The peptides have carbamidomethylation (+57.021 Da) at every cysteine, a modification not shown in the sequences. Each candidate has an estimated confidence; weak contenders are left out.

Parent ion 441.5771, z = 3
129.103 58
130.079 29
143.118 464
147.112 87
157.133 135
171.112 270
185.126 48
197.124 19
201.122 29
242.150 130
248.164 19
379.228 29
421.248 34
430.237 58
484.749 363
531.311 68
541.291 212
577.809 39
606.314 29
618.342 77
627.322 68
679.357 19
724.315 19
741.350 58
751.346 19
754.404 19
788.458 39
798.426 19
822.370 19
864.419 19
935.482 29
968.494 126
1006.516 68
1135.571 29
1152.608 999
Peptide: AVAIGGINHSNAAK
Estimated confidence: fairly confident, 90%
Modified residues: none | Chemical formula: C56H95N19O18 | Monoisotopic mass: 1321.7102 Da | Explained intensity: 77% | Cleavages seen: 6 of 13 | Order taken from the database: A1-V2, G5-I7, H9-A13
Marked peaks: 1152.61 [y12]; 143.12 [a2]; 484.75 [y10^2]; 171.11 [b2]; 541.29 [y11^2]; 242.15 [b3]; 968.49 [y10]; 147.11 [y1]; 627.32 [y6]; 129.10 [y1-H2O]; 741.35 [y7]; 201.12 [y2-NH3]; 1135.57 [y12-NH3]

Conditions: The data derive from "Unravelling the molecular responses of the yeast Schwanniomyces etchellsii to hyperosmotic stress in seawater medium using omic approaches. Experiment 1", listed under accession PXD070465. Proteins were cut into peptides with trypsin. Mass spectrometer used: TripleTOF 6600+.